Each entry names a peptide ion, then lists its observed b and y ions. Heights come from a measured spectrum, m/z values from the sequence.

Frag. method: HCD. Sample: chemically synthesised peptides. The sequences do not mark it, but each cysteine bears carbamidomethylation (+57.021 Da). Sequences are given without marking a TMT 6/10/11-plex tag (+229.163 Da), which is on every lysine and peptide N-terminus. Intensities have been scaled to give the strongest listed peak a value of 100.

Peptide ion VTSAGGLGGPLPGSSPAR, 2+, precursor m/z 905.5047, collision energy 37
175.119	28	y1
246.156	1	y2
329.239	100	b1
343.209	25	y3
430.241	6	y4
430.286	41	b2
517.318	37	b3
574.294	6	y6
588.355	29	b4
645.377	19	b5
671.347	57	y7
702.398	33	b6
784.431	3	y8
815.482	25	b7
872.504	18	b8
881.484	16	y9
929.525	38	b9
938.505	15	y10
995.527	29	y11
1026.578	5	b10
1108.611	7	y12
1139.662	26	b11
1165.632	10	y13
1222.654	24	y14
1293.691	14	y15
1380.723	19	y16
1467.800	1	b15
1481.771	30	y17
1635.890	2	b17

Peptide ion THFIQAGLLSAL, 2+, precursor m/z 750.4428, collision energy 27
132.102	1	y1
203.139	4	y2
290.171	4	y3
403.255	4	y4
464.266	10	b6²⁺
468.277	2	b2
492.777	82	b7²⁺
549.319	100	b8²⁺
605.861	45	b9²⁺
615.345	3	b3
644.398	2	y7
649.377	27	b10²⁺
684.896	5	b11²⁺
728.429	7	b4
772.456	1	y8
856.488	7	b5
927.525	4	b6
984.546	4	b7
1097.630	8	b8
1210.715	4	b9

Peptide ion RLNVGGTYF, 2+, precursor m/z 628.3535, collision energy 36
166.086	63	y1
329.150	61	y2
385.248	23	b5²⁺
386.271	24	b1
413.758	38	b6²⁺
464.282	100	b7²⁺
545.814	50	b8²⁺
613.398	19	b3
769.488	16	b5
826.510	51	b6
927.557	95	b7
1090.621	18	b8